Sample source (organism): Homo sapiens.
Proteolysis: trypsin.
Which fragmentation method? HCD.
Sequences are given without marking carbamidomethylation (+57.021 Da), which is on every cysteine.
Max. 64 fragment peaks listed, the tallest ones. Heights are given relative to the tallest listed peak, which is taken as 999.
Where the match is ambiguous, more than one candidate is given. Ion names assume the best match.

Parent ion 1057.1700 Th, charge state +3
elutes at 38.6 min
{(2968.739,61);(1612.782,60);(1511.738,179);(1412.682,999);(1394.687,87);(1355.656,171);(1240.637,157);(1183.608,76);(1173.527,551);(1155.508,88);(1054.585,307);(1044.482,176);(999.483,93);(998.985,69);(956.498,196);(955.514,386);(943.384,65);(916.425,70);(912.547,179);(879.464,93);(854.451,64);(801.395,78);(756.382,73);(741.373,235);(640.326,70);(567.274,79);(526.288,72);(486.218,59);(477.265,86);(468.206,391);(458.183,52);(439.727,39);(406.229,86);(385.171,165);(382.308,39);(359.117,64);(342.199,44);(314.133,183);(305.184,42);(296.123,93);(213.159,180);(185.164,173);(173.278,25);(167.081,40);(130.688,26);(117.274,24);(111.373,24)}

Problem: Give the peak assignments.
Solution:
305.184	y(3) +GTK
406.229	y(4) +T
477.265	y(5) +A
640.326	y(6) +Y
741.373	y(7) +T
854.451	y(8) +L
955.514	y(9) +T
1054.585	y(10) +V
1183.608	y(11) +E
1240.637	y(12) +G
1355.656	y(13) +N[Deamidated]
1412.682	y(14) +G
1511.738	y(15) +V
756.382	y(15) 2+
1612.782	y(16) +T
998.985	y(20) 2+
213.159	b(2) +VI
342.199	b(3) +E
801.395	b(7)
916.425	b(8) +D
1044.482	b(9) +Q
1173.527	b(10) +E
1394.687	y(14)-H2O
526.288	b(5)-H2O
1155.508	b(10)-H2O
185.164	a(2)
296.123	internal-EPS-H2O
314.133	internal-EPS
359.117	internal-GN[Deamidated]GE
385.171	internal-PSEA
486.218	internal-PSEAT
999.483	y(20) 2+ isotope

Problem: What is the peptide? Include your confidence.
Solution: VIETTEQDQEPSEATVGN[Deamidated]GEVTLTYATGTK
Match confidence: confident

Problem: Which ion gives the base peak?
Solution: m/z 1412.682 is assigned as y(14), that is, the last 14 residues (GNGEVTLTYATGTK), charge 1+.